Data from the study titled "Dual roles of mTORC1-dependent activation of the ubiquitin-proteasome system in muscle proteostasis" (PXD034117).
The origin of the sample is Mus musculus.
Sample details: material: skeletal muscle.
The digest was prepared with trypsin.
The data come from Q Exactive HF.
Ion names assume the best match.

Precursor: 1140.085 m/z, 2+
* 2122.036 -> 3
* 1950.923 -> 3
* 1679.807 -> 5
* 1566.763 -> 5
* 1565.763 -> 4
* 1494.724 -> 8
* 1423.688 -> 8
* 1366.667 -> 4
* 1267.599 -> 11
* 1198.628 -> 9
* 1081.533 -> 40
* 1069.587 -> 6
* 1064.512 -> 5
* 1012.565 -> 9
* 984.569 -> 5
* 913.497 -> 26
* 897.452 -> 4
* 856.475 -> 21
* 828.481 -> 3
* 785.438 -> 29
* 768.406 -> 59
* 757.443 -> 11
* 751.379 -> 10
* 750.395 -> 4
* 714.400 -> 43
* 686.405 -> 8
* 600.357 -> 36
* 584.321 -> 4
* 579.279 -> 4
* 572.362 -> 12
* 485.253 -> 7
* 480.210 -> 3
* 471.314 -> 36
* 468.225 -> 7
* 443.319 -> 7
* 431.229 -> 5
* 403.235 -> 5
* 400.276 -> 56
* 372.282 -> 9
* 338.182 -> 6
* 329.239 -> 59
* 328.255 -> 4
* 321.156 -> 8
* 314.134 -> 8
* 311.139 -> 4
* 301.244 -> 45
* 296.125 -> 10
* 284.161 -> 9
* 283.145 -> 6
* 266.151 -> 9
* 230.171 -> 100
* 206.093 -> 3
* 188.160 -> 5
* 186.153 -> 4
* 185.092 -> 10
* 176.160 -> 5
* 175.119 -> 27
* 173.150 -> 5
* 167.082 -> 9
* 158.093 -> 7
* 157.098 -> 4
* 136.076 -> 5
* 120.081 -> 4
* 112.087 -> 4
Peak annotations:
112.09: imm(R-NH3)
120.08: imm(F)
136.08: imm(Y)
157.10: int. GV
158.09: y1-NH3
167.08: int. PS-H2O
175.12: y1
185.09: int. PS
230.17: whole tag
266.15: int. PSV-H2O
283.15: int. FY-CO
284.16: int. PSV
296.13: int. EPS-H2O
301.24: a1
311.14: int. FY
314.13: int. EPS
321.16: y2-NH3
329.24: b1
338.18: y2
372.28: a2
400.28: b2
431.23: int. PSVF
443.32: a3
468.23: y3-NH3
471.31: b3
485.25: y3
572.36: a4
584.32: y4
600.36: b4
686.41: a5
714.40: b5
750.40: y6-H2O
751.38: y6-NH3
757.44: a6
768.41: y6
785.44: b6
828.48: a7
856.48: b7
897.45: y7
913.50: b8
984.57: a9
1012.57: b9
1064.51: y9-NH3
1069.59: b10
1081.53: y9
1198.63: b11
1267.60: y11
1366.67: y12
1423.69: y13
1494.72: y14
1565.76: y15
1566.76: y15 isotope
1679.81: y16
1950.92: y19
Best match: [+229.1629]-VAAENAAGVGEPSEPSVFYR (prob. 0.99)
Formula: C98[13C]4H156N25[15N]O33; Theoretical neutral mass: 2278.1433 Da; Share of listed intensity explained: 95%; Source protein: Titin (Ttn, A2ASS6); Residues: 26765-26784